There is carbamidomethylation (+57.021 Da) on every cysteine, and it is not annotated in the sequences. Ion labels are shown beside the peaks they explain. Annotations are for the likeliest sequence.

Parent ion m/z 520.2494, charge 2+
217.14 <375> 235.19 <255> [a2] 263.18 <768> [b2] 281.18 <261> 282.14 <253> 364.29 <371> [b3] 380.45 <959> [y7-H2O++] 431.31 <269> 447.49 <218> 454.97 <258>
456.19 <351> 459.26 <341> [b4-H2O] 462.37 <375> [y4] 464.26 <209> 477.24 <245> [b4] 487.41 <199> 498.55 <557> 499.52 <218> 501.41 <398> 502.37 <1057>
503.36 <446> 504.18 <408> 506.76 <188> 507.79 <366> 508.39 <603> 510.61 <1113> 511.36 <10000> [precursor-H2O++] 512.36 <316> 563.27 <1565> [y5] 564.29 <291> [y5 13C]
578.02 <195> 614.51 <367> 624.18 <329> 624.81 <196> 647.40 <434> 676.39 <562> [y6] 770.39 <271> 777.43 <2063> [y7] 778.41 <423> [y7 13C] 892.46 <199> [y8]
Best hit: FDTITDEAK
Probability: 99%
Modified residues: none
Formula: C45H70N10O18
Theoretical neutral mass: 1038.4870 Da
Matched intensity: 65%
Backbone bonds with an ion: 5 of 8
Observed mass: 1038.484 Da
Residues whose order the peaks leave open: D6-K9

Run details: Species: Magallana gigas. The sample: material: gill mitochondria; extract: phosphoprotein-enriched mitochondrial proteins. The digesting enzyme was trypsin. Fragments were measured at unit resolution, so match them within 0.5 m/z.